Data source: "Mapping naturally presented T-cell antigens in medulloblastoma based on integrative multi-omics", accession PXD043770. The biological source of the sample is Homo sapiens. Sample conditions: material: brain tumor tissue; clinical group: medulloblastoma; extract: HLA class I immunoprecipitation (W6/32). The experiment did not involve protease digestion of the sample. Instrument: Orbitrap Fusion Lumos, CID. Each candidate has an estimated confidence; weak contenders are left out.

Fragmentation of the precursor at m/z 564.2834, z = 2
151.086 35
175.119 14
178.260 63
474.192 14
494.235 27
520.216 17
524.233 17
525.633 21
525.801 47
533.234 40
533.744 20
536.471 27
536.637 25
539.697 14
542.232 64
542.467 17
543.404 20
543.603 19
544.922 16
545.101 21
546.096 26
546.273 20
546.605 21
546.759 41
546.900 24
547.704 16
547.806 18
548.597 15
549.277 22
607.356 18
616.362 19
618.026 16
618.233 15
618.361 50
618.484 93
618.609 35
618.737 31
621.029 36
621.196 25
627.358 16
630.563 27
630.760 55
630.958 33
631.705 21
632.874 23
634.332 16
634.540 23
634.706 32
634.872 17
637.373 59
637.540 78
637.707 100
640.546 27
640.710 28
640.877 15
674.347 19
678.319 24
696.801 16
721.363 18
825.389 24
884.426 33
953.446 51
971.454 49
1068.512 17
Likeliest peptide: RSYSPSFQR
Match confidence: 0.90
PTMs: none
Elemental formula: C49H74N16O15
From protein: Rho GTPase-activating protein 23 (ARHGAP23, Q9P227)
Position in protein: 420-428
Taxon: Homo sapiens
Residues whose order the peaks leave open: P5-S6
Fragment matches:
- 175.12: y1
- 494.24: b4
- 634.33: y5
- 678.32: b6
- 721.36: y6
- 825.39: b7
- 884.43: y7
- 953.45: b8
- 971.45: y8